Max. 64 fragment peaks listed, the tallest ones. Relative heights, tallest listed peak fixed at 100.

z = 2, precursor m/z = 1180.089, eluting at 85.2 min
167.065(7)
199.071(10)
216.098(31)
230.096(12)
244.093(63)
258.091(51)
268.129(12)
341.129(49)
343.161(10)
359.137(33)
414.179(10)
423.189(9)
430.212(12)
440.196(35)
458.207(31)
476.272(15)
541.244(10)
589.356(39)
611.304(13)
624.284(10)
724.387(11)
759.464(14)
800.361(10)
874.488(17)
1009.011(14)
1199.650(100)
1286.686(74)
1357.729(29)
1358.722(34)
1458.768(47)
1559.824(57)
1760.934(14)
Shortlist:
1. (cam)-GEVPC(cam)TVTTASPLDDAVLSELK: 45%
2. GE(cam)VPC(cam)TVTTASPLDDAVLSELK: 20%
The site of the modification is ambiguous.
Measured neutral mass: 2358.163 Da
Fragment matches under the best match: 216.10 -> a2; 230.10 -> internal-PC(cam)-28; 244.09 -> b2; 258.09 -> internal-PC(cam); 341.13 -> internal-PC(cam)T-18; 343.16 -> b3; 359.14 -> internal-PC(cam)T; 458.21 -> internal-VPC(cam)T; 476.27 -> y4; 589.36 -> y5; 611.30 -> internal-PLDDAV; 759.46 -> y7; 800.36 -> b7; 874.49 -> y8; 1009.01 -> y19^2+; 1199.65 -> y11; 1286.69 -> y12; 1357.73 -> y13; 1358.72 -> y13 M+1; 1458.77 -> y14; 1559.82 -> y15

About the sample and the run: Sample source (organism): Mus musculus. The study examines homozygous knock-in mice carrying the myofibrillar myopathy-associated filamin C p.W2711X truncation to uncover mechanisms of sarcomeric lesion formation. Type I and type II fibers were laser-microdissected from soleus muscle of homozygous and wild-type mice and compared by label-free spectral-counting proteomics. Recorded for this sample: material: soleus muscle fiber sarcoplasm, laser-microdissected; extract: tryptic digest. Protease: trypsin. Data were collected on Q Exactive.